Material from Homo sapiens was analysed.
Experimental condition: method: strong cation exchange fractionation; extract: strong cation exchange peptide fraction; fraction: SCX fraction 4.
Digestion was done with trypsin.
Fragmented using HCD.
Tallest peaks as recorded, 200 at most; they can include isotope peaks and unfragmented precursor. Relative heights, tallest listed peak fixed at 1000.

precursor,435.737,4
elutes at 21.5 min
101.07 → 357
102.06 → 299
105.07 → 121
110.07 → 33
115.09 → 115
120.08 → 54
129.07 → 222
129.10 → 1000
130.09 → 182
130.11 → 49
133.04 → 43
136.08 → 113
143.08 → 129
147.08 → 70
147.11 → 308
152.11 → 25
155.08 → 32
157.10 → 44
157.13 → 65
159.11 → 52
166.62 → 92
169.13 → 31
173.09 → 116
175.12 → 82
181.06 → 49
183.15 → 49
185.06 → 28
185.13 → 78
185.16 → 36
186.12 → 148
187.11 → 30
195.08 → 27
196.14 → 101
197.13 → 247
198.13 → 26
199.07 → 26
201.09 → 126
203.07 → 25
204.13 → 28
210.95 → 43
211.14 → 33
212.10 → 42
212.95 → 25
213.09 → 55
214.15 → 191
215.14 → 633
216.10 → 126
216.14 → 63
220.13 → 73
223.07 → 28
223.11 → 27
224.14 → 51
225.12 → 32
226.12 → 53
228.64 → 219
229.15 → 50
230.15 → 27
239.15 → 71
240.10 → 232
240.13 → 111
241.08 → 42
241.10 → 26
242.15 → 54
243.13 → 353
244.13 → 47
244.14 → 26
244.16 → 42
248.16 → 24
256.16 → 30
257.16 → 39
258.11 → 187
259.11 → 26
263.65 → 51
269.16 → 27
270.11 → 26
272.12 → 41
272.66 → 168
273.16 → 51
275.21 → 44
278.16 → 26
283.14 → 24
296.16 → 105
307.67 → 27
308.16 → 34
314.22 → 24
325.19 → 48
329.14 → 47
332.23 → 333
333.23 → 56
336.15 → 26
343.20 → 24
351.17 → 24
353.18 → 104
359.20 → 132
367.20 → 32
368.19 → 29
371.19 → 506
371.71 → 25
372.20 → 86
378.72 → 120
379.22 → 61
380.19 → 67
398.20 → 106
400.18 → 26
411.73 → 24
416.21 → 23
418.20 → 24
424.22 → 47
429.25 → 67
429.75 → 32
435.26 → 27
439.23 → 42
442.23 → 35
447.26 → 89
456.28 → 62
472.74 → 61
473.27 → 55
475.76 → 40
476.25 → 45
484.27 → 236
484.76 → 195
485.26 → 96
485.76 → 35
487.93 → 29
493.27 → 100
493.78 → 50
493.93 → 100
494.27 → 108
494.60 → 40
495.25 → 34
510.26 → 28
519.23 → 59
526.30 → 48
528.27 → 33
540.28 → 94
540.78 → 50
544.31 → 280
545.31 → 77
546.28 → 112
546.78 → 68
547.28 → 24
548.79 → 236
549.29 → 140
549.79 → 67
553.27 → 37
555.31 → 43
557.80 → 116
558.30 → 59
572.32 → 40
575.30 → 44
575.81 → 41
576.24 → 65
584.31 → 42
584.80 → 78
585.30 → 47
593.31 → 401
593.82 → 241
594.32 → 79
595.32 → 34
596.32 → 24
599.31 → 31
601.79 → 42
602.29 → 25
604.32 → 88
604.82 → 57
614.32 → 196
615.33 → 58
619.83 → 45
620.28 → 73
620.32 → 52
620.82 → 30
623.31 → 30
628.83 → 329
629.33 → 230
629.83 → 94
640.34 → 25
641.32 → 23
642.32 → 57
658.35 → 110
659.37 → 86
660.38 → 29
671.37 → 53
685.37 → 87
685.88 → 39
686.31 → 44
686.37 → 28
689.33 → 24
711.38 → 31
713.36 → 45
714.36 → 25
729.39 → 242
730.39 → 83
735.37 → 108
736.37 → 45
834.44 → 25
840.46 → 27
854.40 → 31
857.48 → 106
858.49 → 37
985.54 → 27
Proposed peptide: LEQIAAEQKANPDGKK - almost certain, 99%
PTMs: none
Chemical formula: C74H126N22O26
Share of listed intensity explained: 65%
Bonds covered: 14 of 15
Protein's organism: Homo sapiens
Precursor neutral mass: 1738.919 Da
Order not shown by the fragments: L1-E2
Fragment annotation: y1 at 147.11, y2 at 275.21, y3 at 332.23, y3^2 at 166.62, y4 at 447.26, y5 at 544.31, y5^2 at 272.66, y6 at 658.35, y7 at 729.39, y8 at 857.48, y8^2 at 429.25, y9 at 985.54, y9^2 at 493.27, y10^2 at 557.80, y11^2 at 593.31, y12^2 at 628.83, y13^2 at 685.37, b2 at 243.13, b3 at 371.19, b4 at 484.27, b5 at 555.31, y1-18 at 129.10, y1-17 at 130.09, y3-18 at 314.22, y5-18 at 526.30, y5-18^2 at 263.65, y6-18 at 640.34, y6-17 at 641.32, y7-18 at 711.38, y8-17 at 840.46, y9-17^2 at 484.76, y10-18^2 at 548.79, y11-18^2 at 584.31, y11-17^2 at 584.80, y12-18^2 at 619.83, y12-17^2 at 620.32, b2-18 at 225.12, b3-18 at 353.18, a2 at 215.14, a3 at 343.20, a4 at 456.28, internal AA-28 at 115.09, internal AA at 143.08, internal IA-28 at 157.13, internal AE-28 at 173.09, internal IA at 185.13, internal GK at 186.12, internal AE at 201.09, internal NP at 212.10, internal PD at 213.09, internal QI-28 at 214.15, internal EQ-18 at 240.10, internal QI at 242.15, internal IAA at 256.16, internal QK at 257.16, internal EQ at 258.11, internal PDG at 270.11, internal AAE at 272.12, internal ANP at 283.14, internal AEQ at 329.14, internal PDGK at 398.20, internal AAEQ at 400.18, internal EQIA at 442.23, immonium Q at 101.07, immonium E at 102.06, y1-18 isotope at 130.11, a2 isotope at 216.14, internal EQ-18 isotope at 241.10, b2 isotope at 244.14, internal EQ isotope at 259.11, y5^2 isotope at 273.16, y3 isotope at 333.23, b3 isotope at 372.20, y8^2 isotope at 429.75, y9-17^2 isotope at 485.26, y9-17^2 2nd isotope at 485.76, y9^2 isotope at 493.78, y5 isotope at 545.31, y10-18^2 isotope at 549.29, y10-18^2 2nd isotope at 549.79, y10^2 isotope at 558.30, y11-17^2 isotope at 585.30, y11^2 isotope at 593.82, y11^2 2nd isotope at 594.32, y12-17^2 isotope at 620.82, y12^2 isotope at 629.33, y12^2 2nd isotope at 629.83, y13^2 isotope at 685.88, y13^2 2nd isotope at 686.37, y7 isotope at 730.39, y8 isotope at 858.49